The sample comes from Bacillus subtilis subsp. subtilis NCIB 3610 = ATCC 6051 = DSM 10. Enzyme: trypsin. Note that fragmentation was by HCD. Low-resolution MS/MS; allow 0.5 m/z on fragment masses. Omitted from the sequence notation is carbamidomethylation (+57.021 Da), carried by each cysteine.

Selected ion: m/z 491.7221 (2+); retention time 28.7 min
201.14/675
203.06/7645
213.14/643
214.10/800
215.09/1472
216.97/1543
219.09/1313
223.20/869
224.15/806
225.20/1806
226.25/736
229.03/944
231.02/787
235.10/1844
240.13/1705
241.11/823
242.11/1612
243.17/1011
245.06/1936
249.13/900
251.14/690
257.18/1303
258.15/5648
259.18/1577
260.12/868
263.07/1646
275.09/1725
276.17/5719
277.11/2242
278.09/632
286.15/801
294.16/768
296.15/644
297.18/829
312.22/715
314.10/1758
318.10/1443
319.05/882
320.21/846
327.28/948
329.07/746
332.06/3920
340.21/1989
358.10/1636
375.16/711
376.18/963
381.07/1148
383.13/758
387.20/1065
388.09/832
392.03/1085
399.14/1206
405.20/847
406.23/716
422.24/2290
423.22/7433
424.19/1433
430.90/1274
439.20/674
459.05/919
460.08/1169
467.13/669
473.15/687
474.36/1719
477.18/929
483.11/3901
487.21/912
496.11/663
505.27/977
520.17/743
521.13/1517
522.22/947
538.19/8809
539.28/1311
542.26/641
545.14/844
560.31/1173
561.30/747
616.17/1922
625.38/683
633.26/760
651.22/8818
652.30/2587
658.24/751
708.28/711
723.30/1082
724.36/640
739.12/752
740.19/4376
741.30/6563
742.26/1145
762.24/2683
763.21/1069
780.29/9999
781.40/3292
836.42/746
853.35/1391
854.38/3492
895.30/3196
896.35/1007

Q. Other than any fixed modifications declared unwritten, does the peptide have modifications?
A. The answer is no.

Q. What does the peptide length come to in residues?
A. The peptide has 8 residues.

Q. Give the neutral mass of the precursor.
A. M = (m/z − 1.00728) × 2 = 981.430 Da.

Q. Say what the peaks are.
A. 276.17 y2, 423.22 y3, 538.19 y4, 651.22 y5, 780.29 y6, 895.30 y7, 203.06 b2, 332.06 b3, 836.42 b7, 405.20 y3-H2O, 520.17 y4-H2O, 521.13 y4-NH3, 633.26 y5-H2O, 314.10 b3-H2O, 542.26 b5-H2O, 424.19 y3 13C, 539.28 y4 13C, 652.30 y5 13C, 781.40 y6 13C, 896.35 y7 13C

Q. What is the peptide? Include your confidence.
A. SDELDFEK
Match confidence: confident

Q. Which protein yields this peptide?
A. Glutamate 5-kinase 1 (proB, P39820), residues 343 to 350.

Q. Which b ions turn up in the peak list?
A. b2, b3 and b7.

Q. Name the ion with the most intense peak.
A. At m/z 780.29 the ion is y6, which denotes the last 6 residues (ELDFEK), charge 1+.

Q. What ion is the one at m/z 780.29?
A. Peak at m/z 780.29, assigned y6: the last 6 residues (ELDFEK), charge 1+.